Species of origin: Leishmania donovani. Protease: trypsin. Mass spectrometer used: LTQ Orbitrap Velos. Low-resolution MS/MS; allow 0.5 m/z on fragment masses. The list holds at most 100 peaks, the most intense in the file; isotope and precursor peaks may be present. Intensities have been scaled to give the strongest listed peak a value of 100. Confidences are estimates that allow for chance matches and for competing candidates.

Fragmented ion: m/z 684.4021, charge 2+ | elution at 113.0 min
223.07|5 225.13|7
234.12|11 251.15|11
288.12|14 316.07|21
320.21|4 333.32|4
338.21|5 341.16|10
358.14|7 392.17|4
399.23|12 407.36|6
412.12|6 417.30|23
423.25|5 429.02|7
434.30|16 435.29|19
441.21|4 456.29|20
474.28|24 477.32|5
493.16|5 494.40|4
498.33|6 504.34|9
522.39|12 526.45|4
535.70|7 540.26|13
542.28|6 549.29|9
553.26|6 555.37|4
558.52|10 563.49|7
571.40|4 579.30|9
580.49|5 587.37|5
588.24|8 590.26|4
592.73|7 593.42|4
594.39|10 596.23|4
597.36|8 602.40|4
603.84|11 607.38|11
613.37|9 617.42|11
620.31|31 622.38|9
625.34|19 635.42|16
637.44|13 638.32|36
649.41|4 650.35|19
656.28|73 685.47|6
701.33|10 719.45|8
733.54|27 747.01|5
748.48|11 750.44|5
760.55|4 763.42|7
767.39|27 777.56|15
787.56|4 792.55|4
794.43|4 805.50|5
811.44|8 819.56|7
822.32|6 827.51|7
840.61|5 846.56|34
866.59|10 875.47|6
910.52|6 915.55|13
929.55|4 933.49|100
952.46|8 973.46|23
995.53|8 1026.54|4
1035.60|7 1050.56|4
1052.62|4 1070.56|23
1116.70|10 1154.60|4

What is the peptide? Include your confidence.
AIIHSLLADTVSK
Assignment confidence: 99%

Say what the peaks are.
234.12 = y2, 333.32 = y3, 434.30 = y4, 549.29 = y5, 620.31 = y6, 733.54 = y7, 846.56 = y8, 933.49 = y9, 1070.56 = y10, 435.29 = b4, 522.39 = b5, 635.42 = b6, 748.48 = b7, 819.56 = b8, 1035.60 = b10, 915.55 = y9-H2O, 1052.62 = y10-H2O, 504.34 = b5-H2O, 617.42 = b6-H2O, 1116.70 = b11-H2O, 407.36 = a4, 607.38 = a6, 417.30 = b4-H2O or y4-NH3